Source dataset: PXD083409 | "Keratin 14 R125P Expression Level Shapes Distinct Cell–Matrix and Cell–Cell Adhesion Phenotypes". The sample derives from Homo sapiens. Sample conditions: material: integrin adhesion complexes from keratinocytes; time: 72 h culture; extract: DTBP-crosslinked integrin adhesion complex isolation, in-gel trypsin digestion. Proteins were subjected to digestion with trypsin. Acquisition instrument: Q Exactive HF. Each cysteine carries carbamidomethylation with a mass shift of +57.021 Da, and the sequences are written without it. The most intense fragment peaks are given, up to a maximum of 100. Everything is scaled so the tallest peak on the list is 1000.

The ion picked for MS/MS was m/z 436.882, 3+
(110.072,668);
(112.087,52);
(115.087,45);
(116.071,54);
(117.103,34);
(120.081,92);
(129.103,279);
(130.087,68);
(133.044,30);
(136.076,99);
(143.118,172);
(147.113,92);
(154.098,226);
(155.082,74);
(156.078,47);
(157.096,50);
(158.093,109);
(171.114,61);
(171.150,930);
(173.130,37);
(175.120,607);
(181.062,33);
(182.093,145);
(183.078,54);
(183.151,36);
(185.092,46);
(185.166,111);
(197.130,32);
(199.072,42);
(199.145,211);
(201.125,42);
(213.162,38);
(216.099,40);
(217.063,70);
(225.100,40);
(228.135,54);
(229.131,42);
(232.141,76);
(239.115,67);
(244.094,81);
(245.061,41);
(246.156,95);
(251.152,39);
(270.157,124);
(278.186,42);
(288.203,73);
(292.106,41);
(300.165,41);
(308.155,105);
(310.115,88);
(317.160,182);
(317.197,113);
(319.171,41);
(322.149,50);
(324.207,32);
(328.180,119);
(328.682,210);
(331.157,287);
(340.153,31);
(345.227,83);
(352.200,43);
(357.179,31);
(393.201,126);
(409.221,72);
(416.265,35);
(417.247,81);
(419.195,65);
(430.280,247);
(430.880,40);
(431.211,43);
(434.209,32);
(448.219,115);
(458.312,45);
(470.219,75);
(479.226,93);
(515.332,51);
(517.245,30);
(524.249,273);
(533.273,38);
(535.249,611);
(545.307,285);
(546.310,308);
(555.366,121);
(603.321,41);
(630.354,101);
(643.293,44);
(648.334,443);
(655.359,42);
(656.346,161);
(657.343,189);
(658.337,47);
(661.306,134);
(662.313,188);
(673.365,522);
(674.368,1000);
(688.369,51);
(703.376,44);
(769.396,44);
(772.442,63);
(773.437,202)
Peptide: (-17.03)-QAGLGNHLSGSER
ID confidence: 99%
Runners-up: none
Modifications: cyclisation to pyroglutamate on the N-terminus | Formula: C53H85N19O20 | Calculated mass: 1307.6218 Da | From protein: Transforming growth factor-beta-induced protein ig-h3 (TGFBI, Q15582) | Location: 397-409 | Protein's organism: Homo sapiens
Fragment matches: 110.072: immonium H | 112.087: immonium R-NH3 | 155.082: a2 | 158.093: y1-NH3 | 175.120: y1 | 183.078: b2 | 216.099: y4-NH3++ | 228.135: internal GLG | 322.149: b7-H2O++ | 331.157: b7++ | 393.201: y7++ | 430.880: prec-H2O+++ | 431.211: b9++ | 448.219: y4 | 470.219: y9-NH3++ | 517.245: y5-H2O | 524.249: b6 | 535.249: y5 | 643.293: b7-H2O | 648.334: y6 | 661.306: b7